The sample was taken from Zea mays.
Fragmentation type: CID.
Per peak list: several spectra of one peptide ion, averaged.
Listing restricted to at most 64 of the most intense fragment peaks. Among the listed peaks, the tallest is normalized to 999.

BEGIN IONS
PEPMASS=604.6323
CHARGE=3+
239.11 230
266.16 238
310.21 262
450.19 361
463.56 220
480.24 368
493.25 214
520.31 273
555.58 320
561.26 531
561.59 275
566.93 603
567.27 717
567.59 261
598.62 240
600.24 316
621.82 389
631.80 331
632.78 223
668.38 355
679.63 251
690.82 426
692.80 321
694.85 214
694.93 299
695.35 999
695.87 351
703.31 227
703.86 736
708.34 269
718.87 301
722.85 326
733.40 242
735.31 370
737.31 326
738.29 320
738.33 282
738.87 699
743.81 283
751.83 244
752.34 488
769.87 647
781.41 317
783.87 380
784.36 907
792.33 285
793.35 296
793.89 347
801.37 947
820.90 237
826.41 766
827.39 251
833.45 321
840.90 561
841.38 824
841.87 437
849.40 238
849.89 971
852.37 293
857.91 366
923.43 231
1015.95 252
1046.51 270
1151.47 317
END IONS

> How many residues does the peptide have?
16 residues long.

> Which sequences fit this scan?
  LPVTHIGDELHHSGWN (99%)

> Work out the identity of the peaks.
mz,ion
310.21,b3
566.93,y15(3+)
567.27,y15(3+) iso1
598.62,p-H2O(3+)
600.24,y5
632.78,y11(2+)
692.80,y12-NH3(2+)
718.87,b13(2+)
737.31,y6
751.83,y13(2+)
801.37,y14(2+)
833.45,b8
840.90,y15-H2O(2+)
841.38,y15-NH3(2+)
849.89,y15(2+)
1151.47,y10